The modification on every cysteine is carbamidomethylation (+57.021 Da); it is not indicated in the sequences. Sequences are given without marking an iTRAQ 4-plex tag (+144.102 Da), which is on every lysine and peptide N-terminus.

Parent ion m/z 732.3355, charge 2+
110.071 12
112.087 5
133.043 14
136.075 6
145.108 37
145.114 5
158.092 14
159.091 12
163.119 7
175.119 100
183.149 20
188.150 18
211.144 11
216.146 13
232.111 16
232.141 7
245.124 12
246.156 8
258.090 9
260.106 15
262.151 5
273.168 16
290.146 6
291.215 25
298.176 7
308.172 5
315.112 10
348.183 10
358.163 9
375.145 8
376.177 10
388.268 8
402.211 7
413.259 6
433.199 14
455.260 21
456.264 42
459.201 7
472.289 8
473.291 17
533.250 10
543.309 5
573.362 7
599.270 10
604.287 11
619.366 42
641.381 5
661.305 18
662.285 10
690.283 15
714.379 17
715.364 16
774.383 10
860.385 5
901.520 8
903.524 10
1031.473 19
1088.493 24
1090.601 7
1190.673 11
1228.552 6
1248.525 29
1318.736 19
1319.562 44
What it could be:
  ACGPCIGQWDR - 0.99
Mods: only the fixed ones
Formula: C58[13C]3H94N19[15N]O18S2
Intensity explained: 45%
Bonds covered: 8 of 10
Source protein: Aconitate hydratase, mitochondrial (Aco2, Q99KI0)
Location: 447-457
Precursor neutral mass: 1462.656 Da
Peptide ends: one end was not made by the enzyme
Residues whose order the peaks leave open: P4-C5, Q8-W9
Peak assignments: {"175.119": "y(1)", "145.108": "intact tag", "1248.525": "y(10)", "1088.493": "y(9)", "1031.473": "y(8)", "661.305": "y(5)", "188.150": "a(1)", "690.283": "b(5)", "133.043": "immonium C(cam)", "433.199": "b(3)", "158.092": "y(1)-NH3", "216.146": "b(1)", "159.091": "immonium W", "604.287": "y(4)", "774.383": "y(6)", "348.183": "a(2)", "662.285": "a(5)", "315.112": "int CGP", "376.177": "b(2)", "358.163": "b(2)-H2O", "459.201": "y(3)-NH3", "290.146": "y(2)", "112.087": "immonium R-NH3", "860.385": "b(7)"}

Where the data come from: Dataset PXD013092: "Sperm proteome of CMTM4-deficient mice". The sample under study is from Mus musculus. Sample details: material: sperm; itraq mix: Cmtm4 knockout and wild type. Digested with trypsin. Run on Q Exactive.